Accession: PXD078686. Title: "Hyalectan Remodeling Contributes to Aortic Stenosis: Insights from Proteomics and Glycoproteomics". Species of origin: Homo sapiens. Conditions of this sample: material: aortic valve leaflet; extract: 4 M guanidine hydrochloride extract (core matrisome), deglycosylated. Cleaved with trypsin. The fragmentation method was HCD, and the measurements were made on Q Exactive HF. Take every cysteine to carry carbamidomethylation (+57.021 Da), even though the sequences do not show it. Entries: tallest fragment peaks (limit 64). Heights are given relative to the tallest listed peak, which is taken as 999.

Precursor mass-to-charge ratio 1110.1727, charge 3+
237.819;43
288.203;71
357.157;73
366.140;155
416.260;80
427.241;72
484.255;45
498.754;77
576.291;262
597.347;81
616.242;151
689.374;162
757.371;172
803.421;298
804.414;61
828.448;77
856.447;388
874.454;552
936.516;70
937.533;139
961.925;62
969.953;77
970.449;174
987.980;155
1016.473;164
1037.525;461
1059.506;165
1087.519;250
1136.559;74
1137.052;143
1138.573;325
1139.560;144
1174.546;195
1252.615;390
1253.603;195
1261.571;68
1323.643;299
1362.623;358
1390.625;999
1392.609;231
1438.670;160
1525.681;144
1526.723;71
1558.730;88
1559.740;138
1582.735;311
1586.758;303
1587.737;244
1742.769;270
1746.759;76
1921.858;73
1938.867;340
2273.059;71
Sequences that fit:
* RAQAGLCVCASSEPVCGSDANTYANLCQLR (99%)
Mods: only the fixed ones
Elemental formula: C133H218N44O48S4
Calculated mass: 3327.4853 Da
Mass error: +3.3 ppm
Explained intensity: 77%
Bonds covered: 24 of 29
Order not fixed by the main ion series: R1-A4, P14-V15, L29-R30
Ions assigned:
237.819;43 [unassigned]
288.203;71 [y2]
357.157;73 [int PVC]
366.140;155 [unassigned]
416.260;80 [y3]
427.241;72 [b4]
484.255;45 [b5]
498.754;77 [unassigned]
576.291;262 [y4]
597.347;81 [b6]
616.242;151 [int PVCGSD]
689.374;162 [y5]
757.371;172 [b7]
803.421;298 [y6]
804.414;61 [unassigned]
828.448;77 [a8]
856.447;388 [b8]
874.454;552 [y7]
936.516;70 [unassigned]
937.533;139 [unassigned]
961.925;62 [unassigned]
969.953;77 [y17^2]
970.449;174 [y17^2 iso1]
987.980;155 [unassigned]
1016.473;164 [b9]
1037.525;461 [y8]
1059.506;165 [unassigned]
1087.519;250 [b10]
1136.559;74 [unassigned]
1137.052;143 [unassigned]
1138.573;325 [y9]
1139.560;144 [unassigned]
1174.546;195 [b11]
1252.615;390 [y10]
1253.603;195 [unassigned]
1261.571;68 [b12]
1323.643;299 [y11]
1362.623;358 [a13]
1390.625;999 [b13]
1392.609;231 [unassigned]
1438.670;160 [y12]
1525.681;144 [y13]
1526.723;71 [unassigned]
1558.730;88 [unassigned]
1559.740;138 [unassigned]
1582.735;311 [y14]
1586.758;303 [b15]
1587.737;244 [unassigned]
1742.769;270 [y15]
1746.759;76 [b16]
1921.858;73 [y17-NH3]
1938.867;340 [y17]
2273.059;71 [unassigned]